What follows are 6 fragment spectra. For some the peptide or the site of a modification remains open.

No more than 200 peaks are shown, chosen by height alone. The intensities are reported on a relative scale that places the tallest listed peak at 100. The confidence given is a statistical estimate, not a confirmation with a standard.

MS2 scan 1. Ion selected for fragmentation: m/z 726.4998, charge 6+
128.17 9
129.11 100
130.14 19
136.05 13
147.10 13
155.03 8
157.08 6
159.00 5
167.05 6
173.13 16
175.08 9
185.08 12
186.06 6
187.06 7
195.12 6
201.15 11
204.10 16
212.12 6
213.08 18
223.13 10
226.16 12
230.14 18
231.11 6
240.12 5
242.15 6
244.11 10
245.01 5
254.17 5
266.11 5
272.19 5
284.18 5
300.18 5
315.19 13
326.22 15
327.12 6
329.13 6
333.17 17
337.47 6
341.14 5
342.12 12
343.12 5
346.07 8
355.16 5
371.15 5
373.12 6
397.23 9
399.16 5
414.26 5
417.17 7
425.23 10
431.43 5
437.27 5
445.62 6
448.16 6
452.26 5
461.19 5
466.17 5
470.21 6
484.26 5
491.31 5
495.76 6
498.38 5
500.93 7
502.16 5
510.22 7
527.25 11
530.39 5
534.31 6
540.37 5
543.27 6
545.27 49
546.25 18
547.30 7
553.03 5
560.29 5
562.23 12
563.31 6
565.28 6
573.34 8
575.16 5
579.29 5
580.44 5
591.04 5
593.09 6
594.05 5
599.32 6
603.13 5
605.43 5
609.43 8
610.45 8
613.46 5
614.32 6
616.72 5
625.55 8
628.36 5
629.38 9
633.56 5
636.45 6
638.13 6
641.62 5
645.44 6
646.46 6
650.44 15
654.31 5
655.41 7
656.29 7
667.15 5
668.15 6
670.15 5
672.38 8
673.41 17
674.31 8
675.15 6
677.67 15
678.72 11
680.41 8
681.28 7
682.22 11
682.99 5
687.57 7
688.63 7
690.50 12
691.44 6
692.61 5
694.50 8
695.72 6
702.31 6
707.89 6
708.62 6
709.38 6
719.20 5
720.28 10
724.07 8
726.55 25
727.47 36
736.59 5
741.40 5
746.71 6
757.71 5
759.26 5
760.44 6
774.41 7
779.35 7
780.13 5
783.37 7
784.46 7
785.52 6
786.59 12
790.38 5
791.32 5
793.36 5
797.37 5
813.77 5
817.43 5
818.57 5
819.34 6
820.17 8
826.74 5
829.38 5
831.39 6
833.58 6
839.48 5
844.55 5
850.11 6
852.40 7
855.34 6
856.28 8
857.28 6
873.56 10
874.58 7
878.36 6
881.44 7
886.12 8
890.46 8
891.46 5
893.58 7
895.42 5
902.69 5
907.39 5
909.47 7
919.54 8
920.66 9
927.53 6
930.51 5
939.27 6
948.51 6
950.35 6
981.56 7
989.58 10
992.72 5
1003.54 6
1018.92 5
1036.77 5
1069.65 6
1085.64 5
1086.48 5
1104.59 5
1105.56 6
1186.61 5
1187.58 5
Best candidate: not identified

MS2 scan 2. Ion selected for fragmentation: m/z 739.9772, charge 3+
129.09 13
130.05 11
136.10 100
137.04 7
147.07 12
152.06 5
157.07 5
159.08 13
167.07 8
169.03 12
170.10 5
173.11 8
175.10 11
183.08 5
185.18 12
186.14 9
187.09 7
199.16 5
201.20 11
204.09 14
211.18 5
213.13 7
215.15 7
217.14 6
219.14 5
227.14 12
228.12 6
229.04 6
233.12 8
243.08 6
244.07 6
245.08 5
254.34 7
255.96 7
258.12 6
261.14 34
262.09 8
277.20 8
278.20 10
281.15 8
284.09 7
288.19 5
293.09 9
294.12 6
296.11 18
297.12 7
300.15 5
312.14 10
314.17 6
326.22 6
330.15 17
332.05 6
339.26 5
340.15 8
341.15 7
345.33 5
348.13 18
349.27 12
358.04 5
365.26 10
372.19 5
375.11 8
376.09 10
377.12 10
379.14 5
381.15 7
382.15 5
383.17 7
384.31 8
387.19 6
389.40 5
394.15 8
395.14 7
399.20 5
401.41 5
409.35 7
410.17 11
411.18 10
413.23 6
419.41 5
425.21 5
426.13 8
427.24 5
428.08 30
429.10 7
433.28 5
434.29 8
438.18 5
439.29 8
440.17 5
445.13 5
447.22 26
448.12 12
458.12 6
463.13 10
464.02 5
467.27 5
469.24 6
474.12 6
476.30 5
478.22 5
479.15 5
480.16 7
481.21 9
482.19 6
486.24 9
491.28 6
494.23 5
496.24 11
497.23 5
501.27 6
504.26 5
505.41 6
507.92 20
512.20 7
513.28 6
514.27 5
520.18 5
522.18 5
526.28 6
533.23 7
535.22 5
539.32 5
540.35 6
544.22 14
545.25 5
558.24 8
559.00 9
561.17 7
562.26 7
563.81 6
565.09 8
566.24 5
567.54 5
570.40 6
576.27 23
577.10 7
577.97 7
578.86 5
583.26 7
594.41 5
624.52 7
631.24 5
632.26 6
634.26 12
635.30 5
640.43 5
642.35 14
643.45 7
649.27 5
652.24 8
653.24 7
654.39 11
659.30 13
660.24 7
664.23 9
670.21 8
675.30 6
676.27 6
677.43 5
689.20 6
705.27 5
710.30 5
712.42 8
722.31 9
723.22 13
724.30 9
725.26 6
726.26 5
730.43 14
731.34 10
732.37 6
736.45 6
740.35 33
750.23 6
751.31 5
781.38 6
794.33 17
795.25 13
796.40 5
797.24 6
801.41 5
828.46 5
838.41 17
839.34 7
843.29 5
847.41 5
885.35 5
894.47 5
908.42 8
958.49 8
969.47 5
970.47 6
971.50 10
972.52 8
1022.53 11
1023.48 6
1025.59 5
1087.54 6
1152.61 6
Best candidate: S(+79.97)PESLSSPAMEDLAM(+15.99)EWGGK
Confidence in the match: fair
Close rivals: SPES(+79.97)LSSPAMEDLAM(+15.99)EWGGK - speculative; SPESLSS(+79.97)PAMEDLAM(+15.99)EWGGK - speculative
Fragment matches (top candidate):
- y1-H2O, 129.09
- y1, 147.07
- imm. W, 159.08
- b2-H3PO4, 167.07
- y2, 204.09
- y3, 261.14
- b3-H3PO4, 296.11
- b3-H2O, 376.09
- b4-H3PO4, 383.17
- b3, 394.15
- y4, 447.22
- b4-H2O, 463.13
- b4, 481.21
- b5-H3PO4, 496.24
- y5-H2O, 558.24
- y5, 576.27
- y5 isotope, 577.10
- b6-H3PO4, 583.26
- b7-H3PO4, 670.21
- y6, 723.22
- y7, 794.33
- b9-H3PO4, 838.41
- b9-H3PO4 isotope, 839.34
- y9, 1022.53
- y9 isotope, 1023.48

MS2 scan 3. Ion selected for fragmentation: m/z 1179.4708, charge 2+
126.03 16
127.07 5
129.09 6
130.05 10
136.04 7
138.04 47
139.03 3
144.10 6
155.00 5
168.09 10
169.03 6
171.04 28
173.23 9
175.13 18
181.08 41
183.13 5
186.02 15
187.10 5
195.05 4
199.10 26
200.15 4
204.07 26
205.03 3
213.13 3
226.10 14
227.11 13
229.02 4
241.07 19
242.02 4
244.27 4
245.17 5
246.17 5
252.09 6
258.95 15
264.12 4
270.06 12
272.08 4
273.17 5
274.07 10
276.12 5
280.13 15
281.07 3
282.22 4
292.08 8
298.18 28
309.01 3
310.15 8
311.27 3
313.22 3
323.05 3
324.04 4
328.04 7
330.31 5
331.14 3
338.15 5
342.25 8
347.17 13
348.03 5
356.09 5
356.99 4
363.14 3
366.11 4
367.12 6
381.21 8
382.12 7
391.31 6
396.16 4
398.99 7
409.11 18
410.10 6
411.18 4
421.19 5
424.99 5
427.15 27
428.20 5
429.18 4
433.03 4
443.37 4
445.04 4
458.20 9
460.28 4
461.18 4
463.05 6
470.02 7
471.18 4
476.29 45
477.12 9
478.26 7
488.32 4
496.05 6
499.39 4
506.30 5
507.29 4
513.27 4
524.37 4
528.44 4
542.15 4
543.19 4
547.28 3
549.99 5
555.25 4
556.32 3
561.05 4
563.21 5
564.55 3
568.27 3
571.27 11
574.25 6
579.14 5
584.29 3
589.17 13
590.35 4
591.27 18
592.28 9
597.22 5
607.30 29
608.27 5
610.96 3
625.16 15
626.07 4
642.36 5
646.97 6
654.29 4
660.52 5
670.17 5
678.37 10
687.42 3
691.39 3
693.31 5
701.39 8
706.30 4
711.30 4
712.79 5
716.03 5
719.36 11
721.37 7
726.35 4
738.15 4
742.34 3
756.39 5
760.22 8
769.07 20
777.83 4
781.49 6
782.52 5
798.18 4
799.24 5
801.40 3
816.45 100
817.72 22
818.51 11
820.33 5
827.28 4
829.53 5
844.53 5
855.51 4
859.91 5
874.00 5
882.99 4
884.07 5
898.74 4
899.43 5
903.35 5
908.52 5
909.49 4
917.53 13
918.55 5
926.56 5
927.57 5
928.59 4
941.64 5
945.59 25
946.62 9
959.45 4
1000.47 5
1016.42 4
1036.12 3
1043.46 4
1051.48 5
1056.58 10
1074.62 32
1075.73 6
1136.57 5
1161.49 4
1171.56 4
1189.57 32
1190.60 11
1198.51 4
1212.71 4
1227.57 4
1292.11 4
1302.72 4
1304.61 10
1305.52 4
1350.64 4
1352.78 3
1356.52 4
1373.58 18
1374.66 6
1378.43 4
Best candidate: (-18.01)-EGEEPTVYS(+79.97)DDEEPKDETAR
Confidence in the match: good
Close rivals: (-18.01)-EGEEPTVY(+79.97)SDDEEPKDETAR - speculative
Mods: dehydration on the N-terminus and phosphorylation on S9
Fragment matches (top candidate):
- imm. Y, 136.04
- y1, 175.13
- y2, 246.17
- a3, 270.06
- b3-H2O, 280.13
- b3, 298.18
- y3, 347.17
- b4-H2O, 409.11
- b4-H2O isotope, 410.10
- b4, 427.15
- b4 isotope, 428.20
- y4-H2O, 458.20
- y4, 476.29
- y4 isotope, 477.12
- b5-H2O, 506.30
- y5-NH3, 574.25
- y5, 591.27
- y5 isotope, 592.28
- b6-H2O, 607.30
- b6-H2O isotope, 608.27
- b6, 625.16
- b6 isotope, 626.07
- y6-H2O, 701.39
- b7-H2O, 706.30
- y6, 719.36
- y13-H3PO4(2+), 769.07
- y7, 816.45
- y16-H3PO4(2+), 917.53
- y8, 945.59
- y8 isotope, 946.62
- y9-H2O, 1056.58
- y9, 1074.62
- y9 isotope, 1075.73
- y10-H2O, 1171.56
- y10, 1189.57
- y10 isotope, 1190.60
- y11, 1304.61
- y11 isotope, 1305.52
- y12-H3PO4, 1373.58
- y12-H3PO4 isotope, 1374.66

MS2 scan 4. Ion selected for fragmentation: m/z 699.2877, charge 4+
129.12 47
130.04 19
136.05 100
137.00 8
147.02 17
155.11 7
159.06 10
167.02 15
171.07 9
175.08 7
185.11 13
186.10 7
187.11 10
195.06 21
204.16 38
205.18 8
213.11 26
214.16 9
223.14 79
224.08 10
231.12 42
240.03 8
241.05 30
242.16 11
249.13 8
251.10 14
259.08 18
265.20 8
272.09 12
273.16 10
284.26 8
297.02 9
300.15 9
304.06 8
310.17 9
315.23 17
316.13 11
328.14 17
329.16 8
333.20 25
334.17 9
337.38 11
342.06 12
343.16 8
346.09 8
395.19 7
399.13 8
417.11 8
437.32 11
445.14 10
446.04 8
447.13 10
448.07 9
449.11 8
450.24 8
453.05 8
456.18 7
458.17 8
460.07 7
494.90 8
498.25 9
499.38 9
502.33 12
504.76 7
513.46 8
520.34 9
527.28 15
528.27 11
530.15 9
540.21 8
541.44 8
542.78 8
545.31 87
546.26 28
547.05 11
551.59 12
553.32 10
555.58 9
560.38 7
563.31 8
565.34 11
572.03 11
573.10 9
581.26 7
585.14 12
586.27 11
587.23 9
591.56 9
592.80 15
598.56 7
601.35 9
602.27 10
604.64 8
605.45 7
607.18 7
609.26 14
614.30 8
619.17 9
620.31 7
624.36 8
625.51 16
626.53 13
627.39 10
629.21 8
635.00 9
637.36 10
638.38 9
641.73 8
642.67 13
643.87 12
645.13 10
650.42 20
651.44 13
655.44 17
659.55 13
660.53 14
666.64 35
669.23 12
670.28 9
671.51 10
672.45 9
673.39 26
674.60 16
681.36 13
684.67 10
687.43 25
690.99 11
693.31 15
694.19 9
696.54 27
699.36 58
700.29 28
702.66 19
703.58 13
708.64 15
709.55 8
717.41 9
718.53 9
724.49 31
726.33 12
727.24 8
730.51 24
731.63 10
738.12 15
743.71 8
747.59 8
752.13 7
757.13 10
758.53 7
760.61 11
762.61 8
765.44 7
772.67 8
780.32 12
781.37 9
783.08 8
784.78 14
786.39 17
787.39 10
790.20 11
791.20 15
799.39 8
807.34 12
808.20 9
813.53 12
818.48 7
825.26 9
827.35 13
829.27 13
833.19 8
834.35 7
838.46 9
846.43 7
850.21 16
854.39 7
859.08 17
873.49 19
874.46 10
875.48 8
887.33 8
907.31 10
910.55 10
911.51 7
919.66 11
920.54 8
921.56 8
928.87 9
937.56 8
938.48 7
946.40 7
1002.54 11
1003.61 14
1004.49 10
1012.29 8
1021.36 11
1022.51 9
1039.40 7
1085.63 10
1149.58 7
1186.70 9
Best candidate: EES(+79.97)YESSGEHESLTM(+15.99)ESLKPDEGK
Confidence in the match: speculative
Close rivals: EESYES(+79.97)SGEHESLTM(+15.99)ESLKPDEGK - speculative; EESY(+79.97)ESSGEHESLTM(+15.99)ESLKPDEGK - speculative; EESYESS(+79.97)GEHESLTM(+15.99)ESLKPDEGK - speculative
Fragment matches (top candidate):
- y1-H2O, 129.12
- imm. Y, 136.05
- y2, 204.16
- a2, 231.12
- b2, 259.08
- y3-H2O, 315.23
- b3-H3PO4, 328.14
- y3, 333.20
- y5, 545.31
- y5 isotope, 546.26
- y6, 673.39
- y7, 786.39
- y7 isotope, 787.39
- y15(2+), 859.08
- y8, 873.49
- y8 isotope, 874.46
- y9, 1002.54
- b18-H3PO4(2+), 1012.29
- y10, 1149.58

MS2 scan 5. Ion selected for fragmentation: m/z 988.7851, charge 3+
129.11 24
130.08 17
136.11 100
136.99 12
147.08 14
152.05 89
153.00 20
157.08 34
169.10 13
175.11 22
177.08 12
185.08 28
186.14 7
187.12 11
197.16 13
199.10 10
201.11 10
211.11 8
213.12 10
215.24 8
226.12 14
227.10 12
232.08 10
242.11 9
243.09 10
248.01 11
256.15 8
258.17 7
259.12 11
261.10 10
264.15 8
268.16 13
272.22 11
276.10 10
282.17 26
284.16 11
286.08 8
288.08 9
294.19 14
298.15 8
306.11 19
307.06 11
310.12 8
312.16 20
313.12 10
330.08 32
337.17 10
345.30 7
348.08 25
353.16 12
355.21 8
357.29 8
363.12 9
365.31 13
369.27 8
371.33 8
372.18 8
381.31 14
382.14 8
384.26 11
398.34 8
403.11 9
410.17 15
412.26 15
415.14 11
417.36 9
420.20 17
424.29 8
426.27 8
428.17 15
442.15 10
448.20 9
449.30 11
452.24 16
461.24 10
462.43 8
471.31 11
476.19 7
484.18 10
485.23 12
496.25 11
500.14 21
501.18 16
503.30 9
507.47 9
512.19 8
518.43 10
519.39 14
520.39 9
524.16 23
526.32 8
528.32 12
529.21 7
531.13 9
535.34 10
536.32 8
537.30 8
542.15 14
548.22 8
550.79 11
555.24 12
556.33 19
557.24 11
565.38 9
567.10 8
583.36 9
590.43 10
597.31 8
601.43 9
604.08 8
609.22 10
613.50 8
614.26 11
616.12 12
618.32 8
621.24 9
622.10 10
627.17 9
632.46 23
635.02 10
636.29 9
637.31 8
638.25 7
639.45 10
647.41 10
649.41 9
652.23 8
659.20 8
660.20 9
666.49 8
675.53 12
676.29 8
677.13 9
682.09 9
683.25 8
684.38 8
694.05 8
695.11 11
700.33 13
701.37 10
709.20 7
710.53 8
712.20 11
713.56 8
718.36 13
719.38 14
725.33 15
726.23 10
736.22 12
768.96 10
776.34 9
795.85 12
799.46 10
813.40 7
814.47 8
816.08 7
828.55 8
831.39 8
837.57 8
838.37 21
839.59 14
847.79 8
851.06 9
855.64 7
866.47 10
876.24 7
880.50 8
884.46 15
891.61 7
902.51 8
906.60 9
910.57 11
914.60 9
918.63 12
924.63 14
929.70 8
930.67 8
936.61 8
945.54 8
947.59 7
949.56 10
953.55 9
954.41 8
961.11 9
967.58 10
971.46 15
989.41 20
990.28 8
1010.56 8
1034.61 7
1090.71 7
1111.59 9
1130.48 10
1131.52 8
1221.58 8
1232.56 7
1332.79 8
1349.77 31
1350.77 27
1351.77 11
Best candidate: SPPVAMETASTGM(+15.99)AAVPDALDHS(+79.97)PSSTLK
Confidence in the match: fair
Close rivals: nothing close
Fragment matches:
- y1-H2O, 129.11
- y1, 147.08
- a2, 157.08
- b2, 185.08
- b3-H2O, 264.15
- b3, 282.17
- b4, 381.31
- y4, 448.20
- b5, 452.24
- y9(2+), 526.32
- y5, 535.34
- b6, 583.36
- y6, 632.46
- y7, 799.46
- b8, 813.40
- b9-H2O, 866.47
- b9, 884.46
- y17(2+), 918.63
- b10, 971.46
- y13-H3PO4, 1349.77
- y13-H3PO4 isotope, 1350.77

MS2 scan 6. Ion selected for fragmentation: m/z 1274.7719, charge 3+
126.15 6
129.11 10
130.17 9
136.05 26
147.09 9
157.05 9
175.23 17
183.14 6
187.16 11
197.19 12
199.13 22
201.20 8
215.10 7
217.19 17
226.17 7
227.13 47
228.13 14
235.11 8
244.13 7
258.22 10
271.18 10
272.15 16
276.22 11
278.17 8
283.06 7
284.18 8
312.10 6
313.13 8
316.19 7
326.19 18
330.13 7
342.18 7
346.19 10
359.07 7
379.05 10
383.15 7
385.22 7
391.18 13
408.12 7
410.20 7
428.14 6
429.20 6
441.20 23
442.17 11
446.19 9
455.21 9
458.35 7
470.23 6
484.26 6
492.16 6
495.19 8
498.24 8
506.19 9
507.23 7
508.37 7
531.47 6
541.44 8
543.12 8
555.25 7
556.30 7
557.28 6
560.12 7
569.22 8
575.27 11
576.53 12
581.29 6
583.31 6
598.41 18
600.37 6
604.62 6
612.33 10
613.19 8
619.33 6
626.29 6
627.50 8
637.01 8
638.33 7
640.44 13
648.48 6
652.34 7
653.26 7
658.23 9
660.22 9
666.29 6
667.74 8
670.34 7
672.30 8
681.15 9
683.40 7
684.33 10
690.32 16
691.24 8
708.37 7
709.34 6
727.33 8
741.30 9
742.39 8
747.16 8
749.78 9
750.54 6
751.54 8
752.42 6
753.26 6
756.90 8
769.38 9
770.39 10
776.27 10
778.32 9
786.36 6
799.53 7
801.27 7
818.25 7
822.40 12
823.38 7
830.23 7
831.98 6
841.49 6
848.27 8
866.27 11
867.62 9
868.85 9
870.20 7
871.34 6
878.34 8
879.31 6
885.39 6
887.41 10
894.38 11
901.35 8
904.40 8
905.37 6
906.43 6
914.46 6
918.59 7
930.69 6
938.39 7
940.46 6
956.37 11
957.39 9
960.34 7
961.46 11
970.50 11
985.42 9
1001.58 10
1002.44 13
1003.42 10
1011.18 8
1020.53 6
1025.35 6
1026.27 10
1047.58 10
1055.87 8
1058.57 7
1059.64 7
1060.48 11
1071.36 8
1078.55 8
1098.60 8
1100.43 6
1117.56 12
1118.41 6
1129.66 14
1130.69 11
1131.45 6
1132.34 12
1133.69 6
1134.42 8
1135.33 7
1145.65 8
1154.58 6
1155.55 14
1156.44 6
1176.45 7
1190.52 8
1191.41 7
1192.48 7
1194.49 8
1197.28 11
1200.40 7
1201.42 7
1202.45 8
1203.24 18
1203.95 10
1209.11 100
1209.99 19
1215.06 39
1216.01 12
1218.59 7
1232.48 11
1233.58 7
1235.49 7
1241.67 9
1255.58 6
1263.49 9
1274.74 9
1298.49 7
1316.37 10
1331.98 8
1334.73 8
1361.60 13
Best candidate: FSEMMDHM(+15.99)GGDEDVDLPEVDGADDDS(+79.97)QDS(+79.97)DDEK selected as M+1
Confidence in the match: fair
Close rivals: FSEMM(+15.99)DHMGGDEDVDLPEVDGADDDS(+79.97)QDS(+79.97)DDEK selected as M+1 - speculative; FSEM(+15.99)MDHMGGDEDVDLPEVDGADDDS(+79.97)QDS(+79.97)DDEK selected as M+1 - speculative
Fragment matches (top candidate):
- y1-H2O, 129.11
- y1, 147.09
- b2-H2O, 217.19
- b2, 235.11
- y2, 276.22
- y3, 391.18
- b4, 495.19
- y4, 506.19
- y5-H3PO4, 575.27
- b5, 626.29
- y6-H3PO4, 690.32
- y6-H3PO4 isotope, 691.24
- b6, 741.30
- b13(2+), 749.78
- y7-H3PO4, 818.25
- b7, 878.34
- b8, 1025.35
- y9-H3PO4, 1100.43

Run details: The material is from Mus musculus. Instrument: Orbitrap Fusion Lumos. Low-resolution MS/MS; allow 0.5 m/z on fragment masses.